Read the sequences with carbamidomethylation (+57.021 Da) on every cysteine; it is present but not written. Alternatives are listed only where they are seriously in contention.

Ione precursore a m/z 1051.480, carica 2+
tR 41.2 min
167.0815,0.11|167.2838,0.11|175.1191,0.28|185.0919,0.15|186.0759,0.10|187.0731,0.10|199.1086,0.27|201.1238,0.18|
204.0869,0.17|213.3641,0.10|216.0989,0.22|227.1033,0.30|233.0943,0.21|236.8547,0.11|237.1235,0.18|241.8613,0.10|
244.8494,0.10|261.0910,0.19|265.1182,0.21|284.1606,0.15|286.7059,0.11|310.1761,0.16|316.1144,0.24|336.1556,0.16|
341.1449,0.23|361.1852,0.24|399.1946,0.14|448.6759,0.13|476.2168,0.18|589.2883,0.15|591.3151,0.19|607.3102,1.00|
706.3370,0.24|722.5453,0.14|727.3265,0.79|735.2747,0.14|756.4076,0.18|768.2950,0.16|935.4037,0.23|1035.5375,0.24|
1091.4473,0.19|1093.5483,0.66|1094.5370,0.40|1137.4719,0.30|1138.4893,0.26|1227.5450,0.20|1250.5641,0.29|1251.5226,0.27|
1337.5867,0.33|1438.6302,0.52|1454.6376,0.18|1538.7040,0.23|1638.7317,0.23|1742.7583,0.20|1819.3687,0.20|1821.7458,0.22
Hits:
- TYAQTVTSLSDNDDTSIDR [near certain]
PTMs: none; Theoretical neutral mass: 2100.9447 Da; Explained intensity: 24%; Bond coverage: 11 of 18; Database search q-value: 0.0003; Observed mass: 2100.945 Da
Fragment annotation: 175.1191 = y1 +R, 591.3151 = y5, 706.3370 = y6 +D, 935.4037 = y8 +ND, 1137.4719 = y10 +SD, 1250.5641 = y11 +L, 1337.5867 = y12 +S, 1438.6302 = y13 +T, 1638.7317 = y15 +TV, 265.1182 = b2 +TY, 336.1556 = b3 +A, 237.1235 = a2

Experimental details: Proteins were digested with trypsin. The data were collected using HCD fragmentation.